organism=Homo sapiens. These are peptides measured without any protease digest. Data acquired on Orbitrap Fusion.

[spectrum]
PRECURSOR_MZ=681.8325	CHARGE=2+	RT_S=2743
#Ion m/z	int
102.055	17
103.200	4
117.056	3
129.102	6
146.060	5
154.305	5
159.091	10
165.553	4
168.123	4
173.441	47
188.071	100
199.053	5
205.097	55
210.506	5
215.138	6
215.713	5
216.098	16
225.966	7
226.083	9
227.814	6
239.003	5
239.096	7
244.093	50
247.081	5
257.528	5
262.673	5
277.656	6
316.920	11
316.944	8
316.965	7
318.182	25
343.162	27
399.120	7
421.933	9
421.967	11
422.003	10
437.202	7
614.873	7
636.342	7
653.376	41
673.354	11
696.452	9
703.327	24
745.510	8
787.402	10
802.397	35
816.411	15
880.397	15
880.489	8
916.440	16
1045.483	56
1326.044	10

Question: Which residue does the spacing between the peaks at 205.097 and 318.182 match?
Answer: Observed difference: 113.085. Matching residue: leucine or isoleucine (L/I). Residue mass: 113.084.

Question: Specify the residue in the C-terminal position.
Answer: The residue is tryptophan (W).

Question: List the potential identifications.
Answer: NEVKSTQEEIW (prob. 0.99)

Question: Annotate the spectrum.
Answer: 1045.483 is b9+, 205.097 is y1+, 244.093 is b2+, 343.162 is b3+, 318.182 is y2+, 102.055 is imm. E, 916.440 is b8+, 216.098 is a2+, 787.402 is b7+, 159.091 is imm. W, 226.083 is b2-H2O+

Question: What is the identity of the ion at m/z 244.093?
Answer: The peak at m/z 244.093 is the ion b2+, which here means the first 2 residues (NE), charge 1+.

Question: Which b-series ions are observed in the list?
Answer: b2, b3, b7, b8 and b9.

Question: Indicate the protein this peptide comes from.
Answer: Periplakin (PPL, O60437), residues 911 to 921.

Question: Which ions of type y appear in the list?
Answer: y1 and y2.